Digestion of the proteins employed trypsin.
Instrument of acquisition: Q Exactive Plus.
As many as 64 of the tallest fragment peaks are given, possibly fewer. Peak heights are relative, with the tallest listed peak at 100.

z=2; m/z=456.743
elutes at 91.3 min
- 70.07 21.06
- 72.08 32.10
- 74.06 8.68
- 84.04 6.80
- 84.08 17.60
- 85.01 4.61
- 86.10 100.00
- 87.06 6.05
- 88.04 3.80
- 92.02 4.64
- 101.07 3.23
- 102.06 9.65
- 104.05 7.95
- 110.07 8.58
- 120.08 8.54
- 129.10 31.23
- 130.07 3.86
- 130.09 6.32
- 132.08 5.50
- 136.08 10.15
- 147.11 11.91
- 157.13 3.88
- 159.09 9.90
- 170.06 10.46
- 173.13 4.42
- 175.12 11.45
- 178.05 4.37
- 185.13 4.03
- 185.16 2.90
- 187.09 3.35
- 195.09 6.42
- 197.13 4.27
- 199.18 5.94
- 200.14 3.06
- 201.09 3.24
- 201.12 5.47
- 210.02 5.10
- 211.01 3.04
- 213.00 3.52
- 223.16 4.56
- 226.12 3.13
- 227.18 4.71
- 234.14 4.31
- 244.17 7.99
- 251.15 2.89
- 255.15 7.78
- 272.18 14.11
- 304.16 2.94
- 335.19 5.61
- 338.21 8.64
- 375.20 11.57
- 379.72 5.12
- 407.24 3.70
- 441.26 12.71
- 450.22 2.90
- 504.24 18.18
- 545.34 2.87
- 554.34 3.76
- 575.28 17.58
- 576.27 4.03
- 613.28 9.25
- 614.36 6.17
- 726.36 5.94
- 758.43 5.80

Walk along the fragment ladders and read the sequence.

The 2+ precursor at m/z 456.743 corresponds to a neutral mass of 911.471 Da.

y series | from C-terminus | start H2O + H+ (19.018):
y1 175.12: +156.10 = R
y2 304.16: +129.04 = E
y3 375.20: +71.04 = A
y4 504.24: +129.04 = E
y5 575.28: +71.04 = A
What remains between the final y ion and the whole peptide (MH+)? 337.20 = a gap, not read here

Result: [gap 337.20]AEAER, incomplete where a mass is shown.

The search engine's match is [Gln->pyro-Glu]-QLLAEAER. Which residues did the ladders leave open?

[Gln->pyro-Glu]-QLL accounts for the 337.20 gap (calc. 337.200).
Its calculated mass is 911.471 Da, and the precursor gives 911.471.

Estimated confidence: almost certain
Fragment matches:
a1+ 84.04
immonium L/I 86.10
immonium Q 101.07
immonium E 102.06
y1+ 175.12
a2+ 197.13
y2+ 304.16
b3+ 338.21
y3+ 375.20
y4+ 504.24
y5+ 575.28
Another precursor seems to contribute: WIYDTSK [z=2] - y1+ 147.11, y2+ 234.14, y3+ 335.19, y4+ 450.22, y5+ 613.28, y6+ 726.36